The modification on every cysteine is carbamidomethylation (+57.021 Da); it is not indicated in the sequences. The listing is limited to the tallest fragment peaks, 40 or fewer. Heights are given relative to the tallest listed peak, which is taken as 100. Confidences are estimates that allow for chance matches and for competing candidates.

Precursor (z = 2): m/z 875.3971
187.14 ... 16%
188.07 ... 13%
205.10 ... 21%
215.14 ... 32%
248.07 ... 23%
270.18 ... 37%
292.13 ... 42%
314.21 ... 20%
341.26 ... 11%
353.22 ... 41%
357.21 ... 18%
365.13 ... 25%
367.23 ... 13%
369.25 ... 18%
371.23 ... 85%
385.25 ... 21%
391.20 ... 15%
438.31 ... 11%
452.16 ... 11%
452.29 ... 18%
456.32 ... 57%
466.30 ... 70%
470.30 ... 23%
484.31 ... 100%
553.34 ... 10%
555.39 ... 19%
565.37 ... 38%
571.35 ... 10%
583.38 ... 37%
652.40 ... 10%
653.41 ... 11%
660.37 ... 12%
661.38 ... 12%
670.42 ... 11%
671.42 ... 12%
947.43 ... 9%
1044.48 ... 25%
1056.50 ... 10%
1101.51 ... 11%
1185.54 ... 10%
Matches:
* LDYQEGPPGVEISCW (good)
Precursor error: +4.6 ppm
Explained intensity: 12%
Cleavages seen: 8 of 14
From protein: Inter-alpha-trypsin inhibitor heavy chain H4 (ITIH4, Q14624)
Protein positions: 912-926
Taxon: Homo sapiens
Measured neutral mass: 1748.780 Da
Cleavage: one end was not made by the enzyme
Order not fixed by the main ion series: L1-E5, P8-V10
Assigned peaks:
  205.10 y1
  365.13 y2
  452.16 y3
  947.43 y8
  1044.48 y9
  1101.51 y10
  1056.50 b10
  1185.54 b11

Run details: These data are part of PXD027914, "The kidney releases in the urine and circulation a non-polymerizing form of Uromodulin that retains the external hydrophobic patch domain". The sample is from Homo sapiens. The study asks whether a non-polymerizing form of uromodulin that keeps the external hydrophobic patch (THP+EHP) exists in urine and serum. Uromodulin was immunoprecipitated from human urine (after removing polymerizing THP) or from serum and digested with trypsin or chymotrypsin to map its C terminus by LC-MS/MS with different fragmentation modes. Recorded for this sample: method: Orbitrap Fusion Lumos, chymotrypsin digest, EThcD. The digest was prepared with chymotrypsin. Which fragmentation method? HCD.